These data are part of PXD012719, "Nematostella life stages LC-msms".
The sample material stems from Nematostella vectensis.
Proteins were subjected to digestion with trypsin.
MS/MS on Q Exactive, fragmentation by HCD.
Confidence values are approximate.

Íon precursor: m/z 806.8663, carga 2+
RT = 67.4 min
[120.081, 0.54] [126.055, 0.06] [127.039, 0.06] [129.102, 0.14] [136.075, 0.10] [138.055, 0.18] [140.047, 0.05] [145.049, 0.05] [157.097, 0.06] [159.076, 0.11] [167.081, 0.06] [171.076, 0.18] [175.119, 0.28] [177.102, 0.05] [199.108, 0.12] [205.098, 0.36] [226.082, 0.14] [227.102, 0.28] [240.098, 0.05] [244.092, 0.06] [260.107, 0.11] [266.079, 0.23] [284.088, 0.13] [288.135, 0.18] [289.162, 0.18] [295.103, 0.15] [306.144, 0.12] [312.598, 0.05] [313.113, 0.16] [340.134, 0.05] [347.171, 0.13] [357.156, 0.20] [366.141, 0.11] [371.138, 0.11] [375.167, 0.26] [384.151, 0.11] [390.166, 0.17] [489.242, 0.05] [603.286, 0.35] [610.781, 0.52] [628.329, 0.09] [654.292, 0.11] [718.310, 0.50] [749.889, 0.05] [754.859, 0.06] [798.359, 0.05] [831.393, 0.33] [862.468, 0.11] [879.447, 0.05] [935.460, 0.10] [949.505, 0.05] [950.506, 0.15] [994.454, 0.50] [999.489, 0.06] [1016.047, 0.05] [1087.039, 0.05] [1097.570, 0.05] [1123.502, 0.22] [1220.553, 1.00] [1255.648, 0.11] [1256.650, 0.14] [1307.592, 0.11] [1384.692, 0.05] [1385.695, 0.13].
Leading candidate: FGTSPEYIDNAENR
Conf.: 99%
Also possible: -
Molecular formula: C69H101N19O26
Mass error: +0.9 ppm
Peptide ends: one end was not made by the enzyme
Stretches of unproven order: F1-G2, A11-E12
Annotation:
120.081	immonium F
136.075	immonium Y
159.076	int. GT
175.119	y1
177.102	a2
199.108	int. PE-CO
205.098	b2
226.082	int. EN-H2O
227.102	int. PE
244.092	int. EN
288.135	b3-H2O
289.162	y2
306.144	b3
375.167	b4-H2O
390.166	int. PEY
489.242	y4
603.286	y5
610.781	y10^2+
654.292	y11^2+
718.310	y6
798.359	p-NH3^2+
831.393	y7
994.454	y8
1123.502	y9
1220.553	y10
1307.592	y11